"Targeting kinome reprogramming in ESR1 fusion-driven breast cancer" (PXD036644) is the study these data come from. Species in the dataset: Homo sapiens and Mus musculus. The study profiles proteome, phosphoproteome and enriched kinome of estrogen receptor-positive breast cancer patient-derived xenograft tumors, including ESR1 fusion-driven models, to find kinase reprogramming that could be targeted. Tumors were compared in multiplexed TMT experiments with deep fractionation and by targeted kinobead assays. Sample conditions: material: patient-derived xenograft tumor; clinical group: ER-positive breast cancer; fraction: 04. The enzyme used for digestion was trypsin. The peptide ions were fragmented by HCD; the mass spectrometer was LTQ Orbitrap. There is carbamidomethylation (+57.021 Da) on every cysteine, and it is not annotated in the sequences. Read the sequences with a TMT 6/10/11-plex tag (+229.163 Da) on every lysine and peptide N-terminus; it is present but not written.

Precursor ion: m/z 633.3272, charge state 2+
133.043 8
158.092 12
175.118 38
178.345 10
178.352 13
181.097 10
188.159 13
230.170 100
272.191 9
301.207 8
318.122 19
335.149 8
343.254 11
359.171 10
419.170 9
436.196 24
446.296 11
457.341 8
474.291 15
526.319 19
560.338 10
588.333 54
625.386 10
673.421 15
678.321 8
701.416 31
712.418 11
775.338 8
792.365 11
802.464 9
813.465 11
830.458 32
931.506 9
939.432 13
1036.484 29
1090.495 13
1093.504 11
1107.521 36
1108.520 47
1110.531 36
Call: PFNLETCR, confident, 99%
Mods: only the fixed ones; Molecular formula: C52[13C]4H89N14[15N]O16S; Monoisotopic mass: 1264.6437 Da; Explained intensity: 58%; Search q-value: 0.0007; Order taken from the database: none
Peak assignments:
mz,ion
175.118,y1
335.149,y2
436.196,y3
678.321,y5
792.365,y6
939.432,y7
474.291,b2
588.333,b3
701.416,b4
830.458,b5
931.506,b6
158.092,y1-17
318.122,y2-17
419.170,y3-17
775.338,y6-17
446.296,a2
560.338,a3
673.421,a4
802.464,a5
133.043,immonium C(cam)
230.170,cleaved tag